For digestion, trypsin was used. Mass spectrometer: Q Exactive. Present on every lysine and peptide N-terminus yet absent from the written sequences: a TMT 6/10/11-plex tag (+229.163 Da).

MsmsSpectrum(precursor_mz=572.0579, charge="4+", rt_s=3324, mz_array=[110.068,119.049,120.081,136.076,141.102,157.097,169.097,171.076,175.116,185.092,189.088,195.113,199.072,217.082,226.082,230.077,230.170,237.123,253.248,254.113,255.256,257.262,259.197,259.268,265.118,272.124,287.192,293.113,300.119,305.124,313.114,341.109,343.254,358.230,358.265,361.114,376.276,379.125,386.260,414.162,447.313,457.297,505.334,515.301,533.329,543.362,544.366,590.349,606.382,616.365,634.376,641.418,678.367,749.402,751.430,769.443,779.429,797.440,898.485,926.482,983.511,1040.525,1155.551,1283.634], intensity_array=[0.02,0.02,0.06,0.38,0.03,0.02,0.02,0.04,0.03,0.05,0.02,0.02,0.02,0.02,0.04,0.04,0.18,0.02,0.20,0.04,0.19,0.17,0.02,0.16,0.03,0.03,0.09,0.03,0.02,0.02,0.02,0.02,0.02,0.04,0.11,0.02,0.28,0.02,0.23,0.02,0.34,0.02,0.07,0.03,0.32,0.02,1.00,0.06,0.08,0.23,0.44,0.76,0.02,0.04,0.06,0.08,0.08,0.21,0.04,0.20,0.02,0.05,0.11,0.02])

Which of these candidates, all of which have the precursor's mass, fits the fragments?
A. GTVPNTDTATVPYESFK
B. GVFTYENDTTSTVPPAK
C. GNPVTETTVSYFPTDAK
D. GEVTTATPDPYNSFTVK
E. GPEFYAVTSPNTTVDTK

B = GVFTYENDTTSTVPPAK. Matched b and y ions per candidate: 2 for A, 12 for B, 3 for C, 4 for D and 2 for E.

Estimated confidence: 0.99
Peak assignments: imm F 120.081 | imm Y 136.076 | int(PA-28) 141.102 | int(PA) 169.097 | int(TS-18) 171.076 | int(TS) 189.088 | int(PP) 195.113 | int(DT-18) 199.072 | int(DT) 217.082 | int(ND) 230.077 | intact tag 230.170 | int(TY-28) 237.123 | a1 259.197 | int(TY) 265.118 | b1 287.192 | int(YE) 293.113 | a2 358.265 | y1 376.276 | b2 386.260 | y2 447.313 | a3 505.334 | b3 533.329 | y3 544.366 | a4 606.382 | b4-18 616.365 | b4 634.376 | y4 641.418 | a5 769.443 | b5-18 779.429 | b5 797.440 | a6 898.485 | b6 926.482 | b7 1040.525 | b8 1155.551